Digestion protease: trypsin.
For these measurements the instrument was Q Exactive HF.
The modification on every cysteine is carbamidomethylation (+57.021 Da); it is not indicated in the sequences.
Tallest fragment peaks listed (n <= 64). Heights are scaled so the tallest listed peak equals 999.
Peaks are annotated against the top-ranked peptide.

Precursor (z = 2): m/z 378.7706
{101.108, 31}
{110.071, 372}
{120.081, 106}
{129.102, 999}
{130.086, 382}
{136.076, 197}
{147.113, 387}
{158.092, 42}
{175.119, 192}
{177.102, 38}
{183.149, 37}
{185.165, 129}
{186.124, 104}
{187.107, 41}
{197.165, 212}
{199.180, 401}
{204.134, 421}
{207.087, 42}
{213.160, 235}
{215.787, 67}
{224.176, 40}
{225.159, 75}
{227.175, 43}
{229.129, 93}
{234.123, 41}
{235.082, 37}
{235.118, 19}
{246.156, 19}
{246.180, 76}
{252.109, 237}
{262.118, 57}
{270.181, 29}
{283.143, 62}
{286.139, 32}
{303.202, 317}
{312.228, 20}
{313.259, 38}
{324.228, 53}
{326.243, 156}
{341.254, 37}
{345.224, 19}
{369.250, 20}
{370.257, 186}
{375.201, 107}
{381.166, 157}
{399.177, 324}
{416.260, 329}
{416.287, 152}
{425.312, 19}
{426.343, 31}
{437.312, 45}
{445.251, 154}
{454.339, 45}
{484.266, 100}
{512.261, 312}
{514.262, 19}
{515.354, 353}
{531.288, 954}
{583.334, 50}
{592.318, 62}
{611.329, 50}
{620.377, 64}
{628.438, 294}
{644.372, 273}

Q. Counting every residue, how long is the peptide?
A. Residues: 7.

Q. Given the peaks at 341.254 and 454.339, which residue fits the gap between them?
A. Between the peaks lies a gap of 113.085, matching leucine or isoleucine (L/I), for which the residue mass is 113.084.

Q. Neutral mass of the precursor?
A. The neutral mass is 755.527 Da, from (m/z − 1.00728) × 2.

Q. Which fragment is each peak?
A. 147.113 = y1 +K, 204.134 = y2 +G, 303.202 = y3 +V, 416.287 = y4 +L, 515.354 = y5 +V, 628.438 = y6 +I, 341.254 = b3 +KIV, 454.339 = b4 +L, 129.102 = y1-H2O, 130.086 = y1-NH3, 186.124 = y2-H2O, 187.107 = y2-NH3, 224.176 = b2-H2O, 225.159 = b2-NH3, 324.228 = b3-NH3, 437.312 = b4-NH3, 101.108 = a1, 313.259 = a3, 426.343 = a4, 370.257 = precursor-NH3++, 270.181 = int(LVG), 312.228 = int(VLV), 326.243 = int(IVL), 369.250 = int(VLVG), 425.312 = int(IVLV)

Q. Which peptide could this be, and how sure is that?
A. KIVLVGK
Confidence: very high
Also possible: none
Probably co-isolated: IIDAVAR [z=2] - 175.119 = y1, 227.175 = b2, 246.156 = y2, 345.224 = y3, 416.260 = y4, 531.288 = y5, 644.372 = y6